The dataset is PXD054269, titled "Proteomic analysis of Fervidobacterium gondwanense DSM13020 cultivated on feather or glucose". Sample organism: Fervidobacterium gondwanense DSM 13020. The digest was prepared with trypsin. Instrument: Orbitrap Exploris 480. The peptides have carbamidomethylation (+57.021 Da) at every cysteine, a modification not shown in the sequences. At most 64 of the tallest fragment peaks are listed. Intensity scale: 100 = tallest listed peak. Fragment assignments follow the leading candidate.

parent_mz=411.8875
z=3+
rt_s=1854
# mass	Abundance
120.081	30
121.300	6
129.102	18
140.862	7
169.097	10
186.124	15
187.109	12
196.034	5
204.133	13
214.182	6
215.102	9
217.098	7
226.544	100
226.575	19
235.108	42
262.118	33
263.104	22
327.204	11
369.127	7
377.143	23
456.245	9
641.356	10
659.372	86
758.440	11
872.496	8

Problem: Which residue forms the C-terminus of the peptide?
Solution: Lysine, K.

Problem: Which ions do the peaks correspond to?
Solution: 204.133 y2, 659.372 y6, 758.440 y7, 215.102 b2, 129.102 y1-H2O, 186.124 y2-H2O, 641.356 y6-H2O, 187.109 a2, 327.204 internal PTK, 377.143 internal DFN, 456.245 internal PTKE, 120.081 immonium F

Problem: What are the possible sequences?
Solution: VDFNVPTKEGK
Confidence: 99%

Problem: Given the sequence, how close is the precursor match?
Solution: Since the calculated m/z is 411.8873, the error works out to +0.5 ppm.